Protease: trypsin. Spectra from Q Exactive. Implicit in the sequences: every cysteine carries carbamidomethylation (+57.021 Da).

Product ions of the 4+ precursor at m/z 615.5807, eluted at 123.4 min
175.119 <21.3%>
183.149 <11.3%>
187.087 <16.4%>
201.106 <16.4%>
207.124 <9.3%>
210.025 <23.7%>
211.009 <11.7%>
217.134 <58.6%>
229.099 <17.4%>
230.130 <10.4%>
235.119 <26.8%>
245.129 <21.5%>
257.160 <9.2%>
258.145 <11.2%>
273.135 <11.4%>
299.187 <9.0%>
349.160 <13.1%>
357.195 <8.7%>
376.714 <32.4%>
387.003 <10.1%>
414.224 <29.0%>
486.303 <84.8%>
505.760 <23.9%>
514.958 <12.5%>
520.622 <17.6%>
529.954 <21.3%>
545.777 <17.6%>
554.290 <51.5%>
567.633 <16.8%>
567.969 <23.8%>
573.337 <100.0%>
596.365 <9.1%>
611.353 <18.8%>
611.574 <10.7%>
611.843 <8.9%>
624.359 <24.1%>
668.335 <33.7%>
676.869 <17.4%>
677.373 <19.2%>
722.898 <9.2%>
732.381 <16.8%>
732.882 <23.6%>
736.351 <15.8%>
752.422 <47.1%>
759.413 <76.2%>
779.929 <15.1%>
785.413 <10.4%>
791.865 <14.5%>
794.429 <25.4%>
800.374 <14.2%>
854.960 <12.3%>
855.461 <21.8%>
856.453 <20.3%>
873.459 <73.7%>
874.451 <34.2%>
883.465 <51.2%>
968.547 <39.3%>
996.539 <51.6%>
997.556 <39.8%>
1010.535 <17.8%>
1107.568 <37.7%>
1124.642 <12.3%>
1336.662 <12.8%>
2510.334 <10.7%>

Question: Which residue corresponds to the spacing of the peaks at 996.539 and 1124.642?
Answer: They sit 128.103 apart, and that matches lysine (K) (residue mass 128.095).

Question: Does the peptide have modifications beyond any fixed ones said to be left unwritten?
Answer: Nope.

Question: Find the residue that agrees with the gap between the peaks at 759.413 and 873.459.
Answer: Measured gap 114.046 versus residue mass 114.043: a match to asparagine (N).

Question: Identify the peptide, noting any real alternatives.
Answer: AWRPLQMLKPMPHNWSPTLR
Confidence: 99%
Lower-ranked matches: none

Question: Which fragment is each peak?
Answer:
573.337: y5
486.303: y4
759.413: y6
873.459: y7
996.539: b8
554.290: y9(2+)
883.465: b7
752.422: b6
968.547: a8
1107.568: y9
668.335: y11(2+)
376.714: b6(2+)
414.224: b3
235.119: int PH
624.359: b5
505.760: y8(2+)
567.969: b14(3+)+i
732.882: y12(2+)+i
855.461: a7
175.119: y1
677.373: b11(2+)+i
611.353: b10(2+)
545.777: y9-17(2+)
676.869: b11(2+)
229.099: int PM
732.381: y12(2+)
567.633: b14(3+)
201.106: int PM-28
779.929: y13-18(2+)
349.160: int PHN
1124.642: b9
785.413: b13-17(2+)
230.130: a2
207.124: int PH-28
596.365: a5
357.195: int KPM